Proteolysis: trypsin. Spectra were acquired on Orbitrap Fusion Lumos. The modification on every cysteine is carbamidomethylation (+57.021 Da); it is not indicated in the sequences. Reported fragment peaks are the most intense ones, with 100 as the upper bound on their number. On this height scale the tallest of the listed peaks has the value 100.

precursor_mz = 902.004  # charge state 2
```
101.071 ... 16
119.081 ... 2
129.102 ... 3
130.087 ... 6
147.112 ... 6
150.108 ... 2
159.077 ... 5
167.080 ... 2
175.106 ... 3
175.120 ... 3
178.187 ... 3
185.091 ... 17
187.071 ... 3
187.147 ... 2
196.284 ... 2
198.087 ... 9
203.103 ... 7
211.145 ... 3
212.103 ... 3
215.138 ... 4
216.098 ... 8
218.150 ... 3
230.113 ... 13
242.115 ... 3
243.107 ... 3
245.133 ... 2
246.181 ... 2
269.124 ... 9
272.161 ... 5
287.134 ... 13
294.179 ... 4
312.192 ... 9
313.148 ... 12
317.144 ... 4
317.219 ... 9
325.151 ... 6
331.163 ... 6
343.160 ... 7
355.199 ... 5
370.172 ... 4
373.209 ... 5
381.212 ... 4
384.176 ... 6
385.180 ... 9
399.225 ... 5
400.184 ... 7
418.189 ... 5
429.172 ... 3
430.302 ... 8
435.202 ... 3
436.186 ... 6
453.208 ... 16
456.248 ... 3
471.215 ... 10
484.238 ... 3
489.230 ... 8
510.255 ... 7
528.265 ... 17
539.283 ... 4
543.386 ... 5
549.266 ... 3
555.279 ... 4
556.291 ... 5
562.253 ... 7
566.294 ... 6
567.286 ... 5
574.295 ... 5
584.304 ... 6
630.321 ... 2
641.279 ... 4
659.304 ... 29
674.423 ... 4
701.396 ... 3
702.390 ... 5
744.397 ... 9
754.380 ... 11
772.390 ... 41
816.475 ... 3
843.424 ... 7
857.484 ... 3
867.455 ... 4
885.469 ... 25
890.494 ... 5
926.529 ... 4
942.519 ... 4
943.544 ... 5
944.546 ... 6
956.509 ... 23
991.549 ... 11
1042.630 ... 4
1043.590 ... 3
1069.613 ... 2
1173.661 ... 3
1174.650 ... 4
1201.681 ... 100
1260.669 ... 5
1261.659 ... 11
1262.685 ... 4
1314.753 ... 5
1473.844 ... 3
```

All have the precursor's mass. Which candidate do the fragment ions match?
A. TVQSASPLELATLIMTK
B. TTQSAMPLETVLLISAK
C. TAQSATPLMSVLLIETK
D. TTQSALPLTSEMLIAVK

D, which is TTQSALPLTSEMLIAVK. Count of matched b and y ions: 1 for A, 7 for B, 1 for C and 14 for D.

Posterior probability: 99%
Fragment annotation: 101.071 Imm-Q, 129.102 y1-H2O, 130.087 y1-NH3, 147.112 y1, 175.106 a2, 185.091 b2-H2O, 203.103 b2, 246.181 y2, 269.124 QSA-H2O internal, 272.161 SAL internal, 287.134 QSA internal, 294.179 PLT-H2O internal, 312.192 PLT internal, 313.148 b3-H2O, 317.144 TQS internal, 317.219 y3, 331.163 b3, 399.225 PLTS internal, 400.184 b4-H2O, 418.189 b4, 430.302 y4, 471.215 b5-H2O, 489.230 b5, 528.265 PLTSE internal, 543.386 y5, 584.304 b6-H2O, 659.304 PLTSEM internal, 674.423 y6, 890.494 y8, 991.549 y9, 1201.681 y11, 1314.753 y12